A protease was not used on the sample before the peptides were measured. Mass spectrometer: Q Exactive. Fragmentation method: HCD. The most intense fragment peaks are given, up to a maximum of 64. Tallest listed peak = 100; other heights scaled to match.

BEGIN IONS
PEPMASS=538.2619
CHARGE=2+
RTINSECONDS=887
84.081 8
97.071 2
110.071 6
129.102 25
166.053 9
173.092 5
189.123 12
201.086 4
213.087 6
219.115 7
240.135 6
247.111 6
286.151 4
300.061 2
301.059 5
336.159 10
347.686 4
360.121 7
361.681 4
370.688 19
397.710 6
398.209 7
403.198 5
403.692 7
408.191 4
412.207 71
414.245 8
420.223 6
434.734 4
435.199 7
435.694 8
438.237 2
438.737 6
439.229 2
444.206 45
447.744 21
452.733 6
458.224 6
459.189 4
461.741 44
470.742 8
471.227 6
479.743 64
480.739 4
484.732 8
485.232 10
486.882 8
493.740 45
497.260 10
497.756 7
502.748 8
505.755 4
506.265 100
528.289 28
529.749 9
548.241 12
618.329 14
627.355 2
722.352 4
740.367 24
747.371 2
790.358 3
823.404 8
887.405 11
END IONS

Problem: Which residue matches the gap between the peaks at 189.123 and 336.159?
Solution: Peak-to-peak difference 147.036; matches methionine (M) with oxidation, residue mass 147.035.

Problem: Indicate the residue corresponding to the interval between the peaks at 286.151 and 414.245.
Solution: The observed gap, 128.094, agrees with the residue mass of lysine (K), 128.095.

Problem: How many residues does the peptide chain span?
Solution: It contains 9 residues.

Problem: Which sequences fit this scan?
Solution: REKNPDM(+15.99)VA
Posterior probability: 0.99

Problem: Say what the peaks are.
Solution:
m/z 84.081: immonium K-NH3
m/z 189.123: y2
m/z 286.151: b2
m/z 336.159: y3
m/z 360.121: int PDM(+15.99)
m/z 361.681: b6-H2O^2+
m/z 370.688: b6^2+
m/z 414.245: b3
m/z 435.199: b7-H2O^2+
m/z 435.694: b7-NH3^2+
m/z 444.206: b7^2+
m/z 459.189: int PDM(+15.99)V
m/z 484.732: b8-H2O^2+
m/z 485.232: b8-NH3^2+
m/z 493.740: b8^2+
m/z 506.265: parent-CH4SO^2+
m/z 528.289: b4
m/z 529.749: parent-NH3^2+
m/z 548.241: y5
m/z 722.352: b6-H2O
m/z 740.367: b6
m/z 823.404: b7-CH4SO
m/z 887.405: b7

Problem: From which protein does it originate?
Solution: Eukaryotic translation initiation factor 2 subunit 2 (EIF2S2, P20042), residues 188 to 196.

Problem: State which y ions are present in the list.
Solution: y2, y3 and y5.

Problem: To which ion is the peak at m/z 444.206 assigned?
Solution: m/z 444.206 is assigned as b7^2+, that is, the first 7 residues (REKNPDM), charge 2+.